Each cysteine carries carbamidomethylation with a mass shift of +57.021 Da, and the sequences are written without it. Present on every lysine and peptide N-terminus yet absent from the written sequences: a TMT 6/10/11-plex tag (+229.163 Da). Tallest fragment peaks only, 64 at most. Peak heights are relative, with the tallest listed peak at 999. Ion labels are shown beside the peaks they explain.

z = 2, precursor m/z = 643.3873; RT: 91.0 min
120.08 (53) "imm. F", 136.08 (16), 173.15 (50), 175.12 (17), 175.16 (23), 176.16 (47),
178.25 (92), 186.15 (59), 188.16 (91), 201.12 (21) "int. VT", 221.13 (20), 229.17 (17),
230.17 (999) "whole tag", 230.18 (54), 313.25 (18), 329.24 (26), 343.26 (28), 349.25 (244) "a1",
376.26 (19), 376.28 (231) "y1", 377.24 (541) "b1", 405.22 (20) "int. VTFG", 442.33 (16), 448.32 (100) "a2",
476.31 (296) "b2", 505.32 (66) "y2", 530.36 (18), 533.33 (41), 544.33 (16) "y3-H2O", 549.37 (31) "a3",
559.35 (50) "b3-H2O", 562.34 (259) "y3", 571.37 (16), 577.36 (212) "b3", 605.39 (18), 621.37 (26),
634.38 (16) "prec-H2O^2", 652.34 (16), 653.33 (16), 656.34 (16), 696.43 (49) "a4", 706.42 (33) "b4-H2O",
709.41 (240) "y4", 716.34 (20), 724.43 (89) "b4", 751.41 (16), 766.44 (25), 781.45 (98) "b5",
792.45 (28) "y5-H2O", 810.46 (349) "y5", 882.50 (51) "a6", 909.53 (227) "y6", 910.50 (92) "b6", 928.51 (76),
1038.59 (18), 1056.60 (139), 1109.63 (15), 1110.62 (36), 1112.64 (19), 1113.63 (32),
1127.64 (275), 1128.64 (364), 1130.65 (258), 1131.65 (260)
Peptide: FVTFGEK [secure]
Elemental formula: C56[13C]8H98N10[15N]2O15 | Intensity explained: 66% | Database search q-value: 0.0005 | Protein's organism: Desulfitobacterium hafniense

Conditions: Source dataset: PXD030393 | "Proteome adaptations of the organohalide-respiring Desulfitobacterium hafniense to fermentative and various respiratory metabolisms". The origin of the sample is Desulfitobacterium hafniense DCB-2. The sample: strain: DCB-2; material: cells; extract: OFF-Gel peptide fraction; fraction: 06. The proteins underwent trypsin digestion. Instrument: Orbitrap Fusion Lumos, HCD.